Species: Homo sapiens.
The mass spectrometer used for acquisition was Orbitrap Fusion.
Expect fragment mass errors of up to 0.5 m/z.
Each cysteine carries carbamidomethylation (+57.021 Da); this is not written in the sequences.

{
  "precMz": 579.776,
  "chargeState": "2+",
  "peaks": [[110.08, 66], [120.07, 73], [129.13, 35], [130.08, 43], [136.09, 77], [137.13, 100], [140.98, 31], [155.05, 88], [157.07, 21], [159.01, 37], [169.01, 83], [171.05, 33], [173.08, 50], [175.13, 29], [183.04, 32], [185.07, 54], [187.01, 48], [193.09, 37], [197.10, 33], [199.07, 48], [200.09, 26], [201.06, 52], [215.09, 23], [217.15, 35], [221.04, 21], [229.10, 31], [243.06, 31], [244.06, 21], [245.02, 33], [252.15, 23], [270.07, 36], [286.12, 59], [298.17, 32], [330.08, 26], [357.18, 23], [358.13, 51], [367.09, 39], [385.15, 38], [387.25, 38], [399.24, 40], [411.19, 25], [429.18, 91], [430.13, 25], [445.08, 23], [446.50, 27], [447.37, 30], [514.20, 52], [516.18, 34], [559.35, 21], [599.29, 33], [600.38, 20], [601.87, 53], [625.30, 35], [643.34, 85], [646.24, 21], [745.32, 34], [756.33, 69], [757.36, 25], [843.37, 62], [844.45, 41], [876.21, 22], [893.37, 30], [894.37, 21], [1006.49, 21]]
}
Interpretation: EGESLEDLMK(+8) (very strong)
Modifications: a heavy SILAC label on K10; Bonds covered: 8 of 9; Source protein: Plastin-2 (LCP1, P13796); Precursor neutral mass: 1157.537 Da; Residues the ladder does not order: E1-G2
What each peak is:
y1: 155.05
y2: 286.12
y3: 399.24
y4: 514.20
y5: 643.34
y6: 756.33
y7: 843.37
b2: 187.01
b5: 516.18
b2-H2O: 169.01
a2: 159.01
y6 M+1: 757.36
y7 M+1: 844.45